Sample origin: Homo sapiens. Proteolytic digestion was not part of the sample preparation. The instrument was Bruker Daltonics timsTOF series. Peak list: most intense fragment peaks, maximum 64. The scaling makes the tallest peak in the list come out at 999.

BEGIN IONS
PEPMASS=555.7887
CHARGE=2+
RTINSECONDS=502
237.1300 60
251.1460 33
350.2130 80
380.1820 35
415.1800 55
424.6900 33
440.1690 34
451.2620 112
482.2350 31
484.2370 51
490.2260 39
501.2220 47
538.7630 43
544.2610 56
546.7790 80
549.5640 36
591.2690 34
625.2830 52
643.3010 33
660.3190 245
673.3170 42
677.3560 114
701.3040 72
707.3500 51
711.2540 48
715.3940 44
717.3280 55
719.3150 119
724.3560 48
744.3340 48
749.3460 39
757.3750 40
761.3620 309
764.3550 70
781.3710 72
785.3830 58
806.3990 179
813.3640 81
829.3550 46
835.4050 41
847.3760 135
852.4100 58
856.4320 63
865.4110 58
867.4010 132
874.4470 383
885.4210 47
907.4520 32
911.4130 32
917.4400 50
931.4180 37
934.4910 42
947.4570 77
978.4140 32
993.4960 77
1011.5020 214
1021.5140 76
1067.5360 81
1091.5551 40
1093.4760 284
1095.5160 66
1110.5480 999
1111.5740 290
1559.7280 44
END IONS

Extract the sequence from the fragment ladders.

Taking the precursor at m/z 555.7887 with its charge of 2+, we get a neutral mass of 1109.563 Da.

For the y series, read from the C-terminus and start from water plus a proton (19.018):
y 660.3190: +641.3012 = an unassigned stretch
y 761.3620: +101.0430 = T
y 874.4470: +113.0850 = L/I
y 1011.5020: +137.0550 = H
How far from the last y ion to MH+? 99.07 = V

b ions in order from the N-terminus, measured from a proton (1.007):
b2 237.1300: +236.1227 = a gap that fits H + V (order open)
b3 350.2130: +113.0830 = L/I
b4 451.2620: +101.0490 = T
b6 677.3560: +226.0940 = a gap that fits E + P (order open)
b7 806.3990: +129.0430 = E
b8 934.4910: +128.0920 = K
b9 1021.5140: +87.0230 = S
(MH+ - H2O) less the final b ion: 71.05 = A

These steps get as far as VHLT[gap 226.0940]EKSA, leaving the gaps open. Leu and Ile weigh the same, so both are written L.

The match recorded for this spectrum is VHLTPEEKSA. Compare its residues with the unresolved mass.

PE weighs 226.095, for the gap of 226.0940.
The peptide's calculated mass is 1109.572 Da.

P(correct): 99%
Identified fragments: b_2 237.1300; b_3 350.2130; b_4 451.2620; PEEK internal 484.2370; parent-H2O²⁺ 546.7790; y_6 660.3190; b_6 677.3560; y_7-NH3 744.3340; y_7 761.3620; b_7 806.3990; y_8-H2O 856.4320; y_8 874.4470; b_8 934.4910; y_9-H2O 993.4960; y_9 1011.5020; b_9 1021.5140